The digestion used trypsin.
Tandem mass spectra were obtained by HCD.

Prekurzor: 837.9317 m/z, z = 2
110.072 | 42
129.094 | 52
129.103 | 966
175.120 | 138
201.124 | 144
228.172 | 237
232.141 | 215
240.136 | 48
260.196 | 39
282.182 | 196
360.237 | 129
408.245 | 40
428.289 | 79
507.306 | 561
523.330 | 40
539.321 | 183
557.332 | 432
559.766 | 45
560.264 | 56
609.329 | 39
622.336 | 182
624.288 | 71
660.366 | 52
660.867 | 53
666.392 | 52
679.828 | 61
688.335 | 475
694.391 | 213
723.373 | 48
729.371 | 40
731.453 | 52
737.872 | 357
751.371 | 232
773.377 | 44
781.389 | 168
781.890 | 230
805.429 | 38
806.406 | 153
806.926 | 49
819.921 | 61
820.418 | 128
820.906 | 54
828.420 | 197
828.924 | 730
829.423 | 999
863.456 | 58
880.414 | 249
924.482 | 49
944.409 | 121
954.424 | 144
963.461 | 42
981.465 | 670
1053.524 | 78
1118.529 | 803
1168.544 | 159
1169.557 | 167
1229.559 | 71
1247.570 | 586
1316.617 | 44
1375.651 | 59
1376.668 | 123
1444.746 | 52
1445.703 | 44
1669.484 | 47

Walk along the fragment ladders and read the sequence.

At charge 2+, a precursor m/z of 837.9317 gives a neutral mass of 1673.849 Da.

y ions read from the C-terminal end; the starting point is water plus a proton (19.018):
y1 175.120: +156.102 = R
y2 232.141: +57.021 = G
y3 360.237: +128.096 = K
y4 507.306: +147.069 = F
y5 622.336: +115.030 = D
y6 751.371: +129.035 = E
y7 880.414: +129.043 = E
y8 981.465: +101.051 = T
y9 1118.529: +137.064 = H
y10 1247.570: +129.041 = E
y11 1375.651: +128.081 = K
Interval from the last y ion to the full peptide (MH+): 299.21 = a stretch of undetermined residues

From a start of one proton (1.007), the b ions read from the N-terminal end:
b2 201.124: +200.117 = a gap that fits L/I + S, or T + V (order open)
b4 428.289: +227.165 = a gap that fits K + V (order open)
b5 557.332: +129.043 = E
b6 694.391: +137.059 = H
b8 924.482: +230.091 = a gap that fits E + T, or M + V (order open)
b9 1053.524: +129.042 = E
b10 1168.544: +115.020 = D

b 201.124 plus y 1375.651 differs from the neutral mass plus two protons by 99.09 = V

Combined: [gap 200.117]VKEHTEEDFKGR. These steps give only the mass of each gap.

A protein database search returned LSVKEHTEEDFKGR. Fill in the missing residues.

200.117 Da is LS, whose residues add up to 200.116.
Total: 1673.837 Da calculated, 1673.849 Da from the precursor.

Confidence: firm
Peaks accounted for:
ion	m/z
imm. H	110.072
y1	175.120
b2	201.124
VK internal	228.172
y2	232.141
b3-H2O	282.182
y3	360.237
b4	428.289
y4	507.306
b5-H2O	539.321
b5	557.332
y9++	559.766
y9++ isotope	560.264
y5	622.336
y10++	624.288
a6	666.392
y11-NH3++	679.828
y11++	688.335
b6	694.391
y12++	737.872
y6	751.371
y13++	781.389
y13++ isotope	781.890
precursor-H2O++	828.924
precursor-NH3++	829.423
y7	880.414
b8	924.482
y8-H2O	963.461
y8	981.465
b9	1053.524
y9	1118.529
b10	1168.544
b10 isotope	1169.557
y10-H2O	1229.559
y10	1247.570
y11	1375.651